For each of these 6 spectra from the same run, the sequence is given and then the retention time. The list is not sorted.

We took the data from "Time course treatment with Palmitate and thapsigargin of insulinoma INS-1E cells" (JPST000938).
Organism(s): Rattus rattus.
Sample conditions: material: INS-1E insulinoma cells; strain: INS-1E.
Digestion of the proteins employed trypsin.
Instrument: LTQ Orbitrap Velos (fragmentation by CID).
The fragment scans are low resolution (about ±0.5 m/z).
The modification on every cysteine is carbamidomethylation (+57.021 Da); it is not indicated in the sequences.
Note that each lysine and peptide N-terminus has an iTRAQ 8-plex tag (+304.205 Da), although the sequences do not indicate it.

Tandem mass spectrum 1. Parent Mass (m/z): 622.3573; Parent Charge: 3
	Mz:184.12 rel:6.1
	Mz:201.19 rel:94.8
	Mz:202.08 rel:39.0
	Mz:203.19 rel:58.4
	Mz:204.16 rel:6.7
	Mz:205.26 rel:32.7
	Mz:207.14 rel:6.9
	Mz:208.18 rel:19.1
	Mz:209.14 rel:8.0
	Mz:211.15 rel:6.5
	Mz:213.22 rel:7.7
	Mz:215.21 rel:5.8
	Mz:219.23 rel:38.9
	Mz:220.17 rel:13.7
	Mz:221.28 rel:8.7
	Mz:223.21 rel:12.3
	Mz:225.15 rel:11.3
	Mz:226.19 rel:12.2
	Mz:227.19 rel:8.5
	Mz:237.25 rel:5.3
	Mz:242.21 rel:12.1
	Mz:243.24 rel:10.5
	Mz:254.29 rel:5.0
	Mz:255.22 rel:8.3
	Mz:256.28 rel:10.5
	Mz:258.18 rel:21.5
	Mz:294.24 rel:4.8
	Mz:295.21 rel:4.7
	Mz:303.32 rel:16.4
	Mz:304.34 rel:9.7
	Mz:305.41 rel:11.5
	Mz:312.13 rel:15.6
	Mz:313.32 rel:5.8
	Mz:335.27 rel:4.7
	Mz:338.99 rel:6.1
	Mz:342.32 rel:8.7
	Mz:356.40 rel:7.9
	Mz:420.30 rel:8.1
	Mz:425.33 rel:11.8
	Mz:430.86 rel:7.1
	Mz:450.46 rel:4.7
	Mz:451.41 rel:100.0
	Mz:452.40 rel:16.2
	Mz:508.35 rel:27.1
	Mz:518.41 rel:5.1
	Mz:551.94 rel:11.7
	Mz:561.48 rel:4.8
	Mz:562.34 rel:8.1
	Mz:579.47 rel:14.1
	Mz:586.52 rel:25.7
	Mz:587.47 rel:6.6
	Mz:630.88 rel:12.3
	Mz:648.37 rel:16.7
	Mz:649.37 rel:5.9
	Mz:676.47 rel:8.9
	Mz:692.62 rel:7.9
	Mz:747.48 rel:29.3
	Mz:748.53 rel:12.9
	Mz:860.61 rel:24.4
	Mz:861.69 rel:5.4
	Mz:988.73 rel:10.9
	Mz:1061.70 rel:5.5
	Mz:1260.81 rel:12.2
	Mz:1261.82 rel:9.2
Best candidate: DLDVLQNSAPGK 99%
Peak annotations:
451.41,y1 +K
226.19,y1^2+
508.35,y2 +G
303.32,y3^2+ +P
676.47,y4 +A
338.99,y4^2+
420.30,b1 +D
648.37,b3 +LD
747.48,b4 +V
860.61,b5 +L
988.73,b6 +Q
551.94,b7^2+ +N
1260.81,b9 +SA
630.88,b9^2+
586.52,b8-18^2+
452.40,y1 isotope
649.37,b3 isotope
748.53,b4 isotope
861.69,b5 isotope
1261.82,b9 isotope
Elution time: 43.4 minutes

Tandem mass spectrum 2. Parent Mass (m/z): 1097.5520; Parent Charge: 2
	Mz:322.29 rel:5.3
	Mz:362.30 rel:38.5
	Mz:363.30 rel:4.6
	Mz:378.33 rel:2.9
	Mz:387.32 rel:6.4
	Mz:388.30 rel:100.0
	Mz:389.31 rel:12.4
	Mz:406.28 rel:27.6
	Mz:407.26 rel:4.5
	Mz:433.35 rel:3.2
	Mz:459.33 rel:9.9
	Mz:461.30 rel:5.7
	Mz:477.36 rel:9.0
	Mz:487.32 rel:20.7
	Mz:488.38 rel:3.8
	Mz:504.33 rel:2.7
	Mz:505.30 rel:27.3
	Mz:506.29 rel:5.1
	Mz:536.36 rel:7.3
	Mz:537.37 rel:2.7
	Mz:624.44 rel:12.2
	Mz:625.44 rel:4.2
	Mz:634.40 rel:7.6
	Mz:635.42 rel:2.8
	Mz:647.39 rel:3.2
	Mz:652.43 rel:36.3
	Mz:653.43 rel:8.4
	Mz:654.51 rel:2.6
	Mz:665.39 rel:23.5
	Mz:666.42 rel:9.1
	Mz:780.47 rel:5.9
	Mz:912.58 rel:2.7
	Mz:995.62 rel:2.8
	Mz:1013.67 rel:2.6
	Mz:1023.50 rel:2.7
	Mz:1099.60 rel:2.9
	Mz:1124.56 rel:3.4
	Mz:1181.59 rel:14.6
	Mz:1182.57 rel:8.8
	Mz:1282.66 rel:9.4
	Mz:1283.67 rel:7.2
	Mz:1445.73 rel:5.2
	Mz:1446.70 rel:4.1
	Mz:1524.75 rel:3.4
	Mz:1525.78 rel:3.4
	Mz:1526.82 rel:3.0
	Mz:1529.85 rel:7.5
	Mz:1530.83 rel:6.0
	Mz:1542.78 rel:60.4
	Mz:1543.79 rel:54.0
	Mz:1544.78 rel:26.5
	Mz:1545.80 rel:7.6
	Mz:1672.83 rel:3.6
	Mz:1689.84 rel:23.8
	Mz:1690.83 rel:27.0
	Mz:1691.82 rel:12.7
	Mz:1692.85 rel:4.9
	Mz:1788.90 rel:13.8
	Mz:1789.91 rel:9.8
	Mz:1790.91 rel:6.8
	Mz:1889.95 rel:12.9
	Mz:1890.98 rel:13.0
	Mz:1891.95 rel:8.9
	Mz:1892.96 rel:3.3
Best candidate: TVFPYTGTNEDELTFR 99%
Peak annotations:
322.29,y2 +FR
536.36,y4 +LT
665.39,y5 +E
780.47,y6 +D
1023.50,y8 +NE
1124.56,y9 +T
1181.59,y10 +G
1282.66,y11 +T
1445.73,y12 +Y
1542.78,y13 +P
1689.84,y14 +F
1788.90,y15 +V
406.28,b1 +T
505.30,b2 +V
652.43,b3 +F
912.58,b5 +PY
1013.67,b6 +T
1529.85,b11
647.39,y5-18
1524.75,y13-18
1672.83,y14-17
487.32,b2-18
634.40,b3-18
995.62,b6-18
378.33,a1
477.36,a2
624.44,a3
407.26,b1 isotope
506.29,b2 isotope
537.37,y4 isotope
653.43,b3 isotope
666.42,y5 isotope
1182.57,y10 isotope
1283.67,y11 isotope
1446.70,y12 isotope
1530.83,b11 isotope
1543.79,y13 isotope
1690.83,y14 isotope
1789.91,y15 isotope
Elution time: 52.4 minutes

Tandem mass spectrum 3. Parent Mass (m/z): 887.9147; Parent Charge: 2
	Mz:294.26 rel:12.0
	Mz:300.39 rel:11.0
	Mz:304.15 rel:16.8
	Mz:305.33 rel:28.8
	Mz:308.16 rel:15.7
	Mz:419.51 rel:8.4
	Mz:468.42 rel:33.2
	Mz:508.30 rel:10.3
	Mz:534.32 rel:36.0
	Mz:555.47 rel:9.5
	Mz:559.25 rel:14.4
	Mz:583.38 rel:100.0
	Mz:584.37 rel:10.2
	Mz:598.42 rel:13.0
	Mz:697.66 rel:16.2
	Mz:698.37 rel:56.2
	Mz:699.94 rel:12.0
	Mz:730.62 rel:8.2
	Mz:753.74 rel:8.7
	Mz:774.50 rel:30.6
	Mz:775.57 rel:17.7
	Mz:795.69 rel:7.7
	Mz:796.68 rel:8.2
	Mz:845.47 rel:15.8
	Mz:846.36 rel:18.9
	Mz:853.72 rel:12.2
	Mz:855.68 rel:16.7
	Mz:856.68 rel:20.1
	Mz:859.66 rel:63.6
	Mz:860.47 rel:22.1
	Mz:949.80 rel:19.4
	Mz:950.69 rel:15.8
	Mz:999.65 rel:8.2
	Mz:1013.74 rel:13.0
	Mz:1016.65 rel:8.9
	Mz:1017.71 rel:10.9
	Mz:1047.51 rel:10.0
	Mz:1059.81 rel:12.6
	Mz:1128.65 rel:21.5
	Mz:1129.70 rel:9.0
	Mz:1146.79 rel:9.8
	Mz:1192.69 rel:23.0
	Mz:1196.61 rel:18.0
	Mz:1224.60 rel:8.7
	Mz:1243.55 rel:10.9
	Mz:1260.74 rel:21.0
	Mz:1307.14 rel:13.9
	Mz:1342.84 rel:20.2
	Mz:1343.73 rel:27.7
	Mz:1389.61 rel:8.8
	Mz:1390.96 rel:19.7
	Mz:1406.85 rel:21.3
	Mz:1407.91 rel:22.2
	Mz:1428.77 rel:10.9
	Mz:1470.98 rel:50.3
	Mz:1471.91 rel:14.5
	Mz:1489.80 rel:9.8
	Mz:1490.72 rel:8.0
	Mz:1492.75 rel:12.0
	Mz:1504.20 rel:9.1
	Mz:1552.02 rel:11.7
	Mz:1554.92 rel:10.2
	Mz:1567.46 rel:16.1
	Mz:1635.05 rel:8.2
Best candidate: YDDM[Oxidation]ATCM[Oxidation]K 99%
Peak annotations:
598.42,y2 +M[Oxidation]K
859.66,y4 +TC
1192.69,y7 +DM[Oxidation]A
468.42,b1 +Y
583.38,b2 +D
698.37,b3 +D
845.47,b4 +M[Oxidation]
1017.71,b6 +AT
999.65,b6-18
555.47,a2
584.37,b2 isotope
860.47,y4 isotope
Elution time: 16.8 minutes

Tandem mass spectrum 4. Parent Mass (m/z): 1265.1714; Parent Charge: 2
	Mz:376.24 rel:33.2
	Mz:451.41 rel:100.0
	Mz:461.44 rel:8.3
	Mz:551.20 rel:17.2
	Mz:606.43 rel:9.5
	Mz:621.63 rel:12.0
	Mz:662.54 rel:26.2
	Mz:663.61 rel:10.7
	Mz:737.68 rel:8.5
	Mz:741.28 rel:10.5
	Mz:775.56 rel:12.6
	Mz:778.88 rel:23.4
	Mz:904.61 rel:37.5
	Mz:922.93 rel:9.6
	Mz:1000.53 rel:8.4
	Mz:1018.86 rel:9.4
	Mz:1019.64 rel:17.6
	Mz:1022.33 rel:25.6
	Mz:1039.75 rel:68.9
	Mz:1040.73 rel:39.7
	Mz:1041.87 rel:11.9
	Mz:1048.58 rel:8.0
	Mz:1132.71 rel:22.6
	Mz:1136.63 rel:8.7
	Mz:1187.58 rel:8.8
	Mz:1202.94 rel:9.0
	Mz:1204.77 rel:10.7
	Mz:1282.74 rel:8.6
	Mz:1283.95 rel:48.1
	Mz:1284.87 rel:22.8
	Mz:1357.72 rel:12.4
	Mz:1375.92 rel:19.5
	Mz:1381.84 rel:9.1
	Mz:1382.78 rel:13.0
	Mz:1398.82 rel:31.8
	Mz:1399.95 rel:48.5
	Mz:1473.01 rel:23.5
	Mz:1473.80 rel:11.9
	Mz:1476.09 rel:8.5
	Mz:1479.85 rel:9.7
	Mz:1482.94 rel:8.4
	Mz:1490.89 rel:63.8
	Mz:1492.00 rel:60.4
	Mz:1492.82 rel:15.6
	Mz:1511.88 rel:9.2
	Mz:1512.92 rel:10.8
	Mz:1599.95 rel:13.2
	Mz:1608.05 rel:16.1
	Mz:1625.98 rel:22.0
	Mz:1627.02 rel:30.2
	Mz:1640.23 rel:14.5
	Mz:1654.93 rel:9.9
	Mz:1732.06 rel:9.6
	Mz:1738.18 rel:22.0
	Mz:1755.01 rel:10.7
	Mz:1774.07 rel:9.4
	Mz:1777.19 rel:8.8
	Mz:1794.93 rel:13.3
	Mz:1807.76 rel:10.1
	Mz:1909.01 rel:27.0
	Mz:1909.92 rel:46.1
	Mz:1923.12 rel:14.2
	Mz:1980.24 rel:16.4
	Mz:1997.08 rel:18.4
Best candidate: AGTQIENIDEDFRDGLK 99%
Peak annotations:
451.41,y1 +K
621.63,y3 +GL
1039.75,y6 +FRD
1283.95,y8 +ED
1398.82,y9 +D
1511.88,y10 +I
1625.98,y11 +N
1755.01,y12 +E
1048.58,y15^2+ +TQI
376.24,b1 +A
662.54,b4 +GTQ
775.56,b5 +I
904.61,b6 +E
1375.92,b10
1490.89,b11 +D
1909.01,b14 +FRD
1381.84,y9-17
1608.05,y11-18
1357.72,b10-18
663.61,b4 isotope
1040.73,y6 isotope
1284.87,y8 isotope
1492.00,b11 isotope
1512.92,y10 isotope
Elution time: 50.0 minutes

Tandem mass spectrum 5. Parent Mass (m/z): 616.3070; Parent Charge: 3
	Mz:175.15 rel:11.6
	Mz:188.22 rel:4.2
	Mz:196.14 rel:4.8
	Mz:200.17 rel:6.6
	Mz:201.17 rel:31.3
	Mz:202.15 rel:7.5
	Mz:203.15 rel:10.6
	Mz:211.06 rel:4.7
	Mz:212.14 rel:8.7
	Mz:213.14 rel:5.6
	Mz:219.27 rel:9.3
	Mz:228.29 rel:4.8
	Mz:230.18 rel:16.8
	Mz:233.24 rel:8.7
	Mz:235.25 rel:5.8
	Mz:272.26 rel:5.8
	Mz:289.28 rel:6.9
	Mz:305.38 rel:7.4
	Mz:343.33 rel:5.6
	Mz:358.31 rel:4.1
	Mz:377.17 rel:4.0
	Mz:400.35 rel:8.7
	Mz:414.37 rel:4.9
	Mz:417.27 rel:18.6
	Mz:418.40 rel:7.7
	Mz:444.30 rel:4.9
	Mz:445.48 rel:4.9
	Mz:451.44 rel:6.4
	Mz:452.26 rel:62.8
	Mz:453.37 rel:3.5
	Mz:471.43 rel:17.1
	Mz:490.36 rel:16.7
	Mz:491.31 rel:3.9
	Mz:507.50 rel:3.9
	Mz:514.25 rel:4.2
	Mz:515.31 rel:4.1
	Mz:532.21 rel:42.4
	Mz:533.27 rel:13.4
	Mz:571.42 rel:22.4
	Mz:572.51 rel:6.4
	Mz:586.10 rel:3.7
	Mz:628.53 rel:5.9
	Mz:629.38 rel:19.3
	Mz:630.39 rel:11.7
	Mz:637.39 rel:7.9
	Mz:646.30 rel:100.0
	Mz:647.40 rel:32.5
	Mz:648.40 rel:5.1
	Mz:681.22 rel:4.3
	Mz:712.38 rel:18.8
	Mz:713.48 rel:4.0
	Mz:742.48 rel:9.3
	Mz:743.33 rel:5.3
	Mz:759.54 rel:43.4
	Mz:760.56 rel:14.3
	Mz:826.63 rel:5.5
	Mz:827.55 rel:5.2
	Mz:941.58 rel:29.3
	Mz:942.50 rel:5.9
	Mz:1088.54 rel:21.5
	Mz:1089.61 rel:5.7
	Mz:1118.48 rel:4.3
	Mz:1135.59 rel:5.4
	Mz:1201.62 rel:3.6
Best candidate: M[Oxidation]FLNDFLNDQNR 99%
Peak annotations:
175.15,y1 +R
289.28,y2 +N
417.27,y3 +Q
532.21,y4 +D
646.30,y5 +N
759.54,y6 +L
1135.59,y9 +NDF
452.26,b1 +M[Oxidation]
712.38,b3 +FL
941.58,b5 +ND
471.43,b5^2+
1088.54,b6 +F
1201.62,b7 +L
514.25,y4-18
1118.48,y9-17
571.42,a2
453.37,b1 isotope
533.27,y4 isotope
647.40,y5 isotope
713.48,b3 isotope
760.56,y6 isotope
942.50,b5 isotope
1089.61,b6 isotope
Elution time: 54.0 minutes

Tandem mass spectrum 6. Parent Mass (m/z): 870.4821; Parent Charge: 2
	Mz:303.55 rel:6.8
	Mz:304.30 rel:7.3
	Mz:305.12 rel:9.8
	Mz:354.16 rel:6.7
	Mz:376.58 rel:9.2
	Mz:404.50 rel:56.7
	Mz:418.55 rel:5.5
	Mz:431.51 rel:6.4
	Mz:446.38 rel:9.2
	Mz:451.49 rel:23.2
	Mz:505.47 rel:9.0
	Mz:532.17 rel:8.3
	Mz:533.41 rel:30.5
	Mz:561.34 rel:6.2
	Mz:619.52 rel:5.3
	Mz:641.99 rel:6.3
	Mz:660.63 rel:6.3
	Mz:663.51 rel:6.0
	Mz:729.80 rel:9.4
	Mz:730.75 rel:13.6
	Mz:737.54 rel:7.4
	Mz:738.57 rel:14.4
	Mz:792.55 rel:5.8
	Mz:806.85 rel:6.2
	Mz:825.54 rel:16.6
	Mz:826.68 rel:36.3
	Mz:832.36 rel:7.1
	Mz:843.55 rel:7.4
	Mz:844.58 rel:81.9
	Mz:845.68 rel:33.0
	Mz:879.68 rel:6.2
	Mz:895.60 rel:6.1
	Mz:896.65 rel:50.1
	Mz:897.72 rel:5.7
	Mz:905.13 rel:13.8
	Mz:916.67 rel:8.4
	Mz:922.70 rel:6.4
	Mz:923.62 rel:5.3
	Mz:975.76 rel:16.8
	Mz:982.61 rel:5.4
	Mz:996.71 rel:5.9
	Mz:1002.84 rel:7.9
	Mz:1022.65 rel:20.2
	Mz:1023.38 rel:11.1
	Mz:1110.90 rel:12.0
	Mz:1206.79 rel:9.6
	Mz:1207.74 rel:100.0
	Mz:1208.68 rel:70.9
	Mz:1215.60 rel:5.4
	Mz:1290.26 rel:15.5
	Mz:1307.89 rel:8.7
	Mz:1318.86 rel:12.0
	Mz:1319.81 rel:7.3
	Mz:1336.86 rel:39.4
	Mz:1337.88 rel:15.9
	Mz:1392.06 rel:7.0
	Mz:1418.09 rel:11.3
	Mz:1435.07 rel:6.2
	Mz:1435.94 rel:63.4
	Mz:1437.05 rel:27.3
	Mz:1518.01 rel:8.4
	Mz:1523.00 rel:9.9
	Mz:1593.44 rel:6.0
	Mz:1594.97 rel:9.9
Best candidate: VEPVDASGTEK 99%
Peak annotations:
451.49,y1 +K
738.57,y4 +GTE
825.54,y5 +S
896.65,y6 +A
1110.90,y8 +VD
1207.74,y9 +P
1336.86,y10 +E
404.50,b1 +V
533.41,b2 +E
844.58,b5 +PVD
1002.84,b7 +AS
663.51,y3-18
879.68,y6-17
1318.86,y10-18
826.68,b5-18
505.47,a2
845.68,b5 isotope
1208.68,y9 isotope
1337.88,y10 isotope
Elution time: 26.6 minutes